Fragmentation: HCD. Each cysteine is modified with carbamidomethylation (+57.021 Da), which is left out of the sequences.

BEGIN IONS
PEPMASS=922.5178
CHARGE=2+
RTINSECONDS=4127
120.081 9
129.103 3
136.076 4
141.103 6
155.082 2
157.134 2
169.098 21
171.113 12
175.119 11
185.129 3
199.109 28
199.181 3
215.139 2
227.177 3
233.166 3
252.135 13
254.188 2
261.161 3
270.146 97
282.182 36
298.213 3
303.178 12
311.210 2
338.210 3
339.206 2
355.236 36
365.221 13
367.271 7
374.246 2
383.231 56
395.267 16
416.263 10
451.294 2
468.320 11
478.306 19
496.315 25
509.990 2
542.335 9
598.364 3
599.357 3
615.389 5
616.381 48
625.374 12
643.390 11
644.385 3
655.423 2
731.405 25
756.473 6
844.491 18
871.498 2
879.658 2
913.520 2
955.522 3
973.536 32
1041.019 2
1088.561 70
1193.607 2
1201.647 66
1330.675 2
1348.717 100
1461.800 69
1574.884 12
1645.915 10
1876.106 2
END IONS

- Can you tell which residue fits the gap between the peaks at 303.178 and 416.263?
  The gap amounts to 113.085; the matching residue is leucine or isoleucine (L/I) at residue mass 113.084.

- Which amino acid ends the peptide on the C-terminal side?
  Arginine, i.e. R.

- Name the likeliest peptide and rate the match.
  TPAILFLDEIDSILGAR
Estimated probability: 99%

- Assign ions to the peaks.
  immonium F at 120.081; internal PA-CO at 141.103; internal AI-CO at 157.134; internal PA at 169.098; a2 at 171.113; y1 at 175.119; internal AI at 185.129; b2 at 199.109; internal IL-CO at 199.181; internal IL at 227.177; internal LF-CO at 233.166; b3-H2O at 252.135; internal LF at 261.161; b3 at 270.146; internal PAI at 282.182; internal AIL at 298.213; y3 at 303.178; a4 at 355.236; b4-H2O at 365.221; internal ILF at 374.246; b4 at 383.231; internal PAIL at 395.267; y4 at 416.263; a5 at 468.320; b5-H2O at 478.306; b5 at 496.315; internal PAILF at 542.335; y6-H2O at 598.364; y6-NH3 at 599.357; y6 at 616.381; b6-H2O at 625.374; internal PAILFL at 655.423; y7 at 731.405; b7 at 756.473; y8 at 844.491; b8 at 871.498; y9-H2O at 955.522; y9 at 973.536; y10 at 1088.561; y11 at 1201.647; y12 at 1348.717; y13 at 1461.800; y14 at 1574.884; y15 at 1645.915

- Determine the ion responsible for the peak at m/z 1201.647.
  The peak at m/z 1201.647 is the ion y11, which here means the last 11 residues (LDEIDSILGAR), charge 1+.